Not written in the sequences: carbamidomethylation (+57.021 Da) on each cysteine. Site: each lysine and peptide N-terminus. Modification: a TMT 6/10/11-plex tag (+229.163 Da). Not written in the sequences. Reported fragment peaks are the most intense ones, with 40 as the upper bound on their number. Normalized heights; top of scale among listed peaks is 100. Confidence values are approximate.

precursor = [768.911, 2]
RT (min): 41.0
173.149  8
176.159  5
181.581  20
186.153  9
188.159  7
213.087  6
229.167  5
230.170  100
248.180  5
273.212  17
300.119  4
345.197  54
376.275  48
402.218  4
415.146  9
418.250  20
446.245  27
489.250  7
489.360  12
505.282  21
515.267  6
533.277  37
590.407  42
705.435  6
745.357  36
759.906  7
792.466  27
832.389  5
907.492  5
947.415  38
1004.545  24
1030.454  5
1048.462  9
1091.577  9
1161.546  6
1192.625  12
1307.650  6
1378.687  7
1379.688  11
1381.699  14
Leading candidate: DTSPDSDTLK (prob. 99%)
Modified residues: only the fixed ones | Chemical formula: C59[13C]8H111N13[15N]2O25 | Intensity explained: 82% | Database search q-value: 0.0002 | Source protein: Proliferating cell nuclear antigen 1 (PCNA1, P61074) | Organism: Plasmodium falciparum | Measured neutral mass: 1535.807 Da | Stretches of unproven order: none
Peak labels: 376.275 -> y1, 489.360 -> y2, 590.407 -> y3, 705.435 -> y4, 792.466 -> y5, 907.492 -> y6, 1004.545 -> y7, 1091.577 -> y8, 1192.625 -> y9, 345.197 -> b1, 446.245 -> b2, 533.277 -> b3, 745.357 -> b5, 832.389 -> b6, 947.415 -> b7, 1048.462 -> b8, 1161.546 -> b9, 515.267 -> b3-H2O, 1030.454 -> b8-H2O, 418.250 -> a2, 505.282 -> a3, 759.906 -> parent-H2O 2+, 213.087 -> int PD, 300.119 -> int SPD, 415.146 -> int PDSD, 230.170 -> whole tag

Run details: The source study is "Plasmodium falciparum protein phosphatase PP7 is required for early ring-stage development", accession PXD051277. Derived from Plasmodium falciparum 3D7. Experimental condition: strain: 3D7 DiCre PP7-HA:loxP; material: schizonts (saponin-lysed parasite pellet); medium: RPMI 1640 with Albumax II in human erythrocytes; extract: SMOAC phosphopeptide enrichment, basic reversed-phase fractionation; tmt channels: vehicle (DMSO) vs rapamycin-induced PP7 disruption, 5 each; fraction: fraction 4. Digestion protease: trypsin. MS instrument: Orbitrap Eclipse | fragmentation: HCD.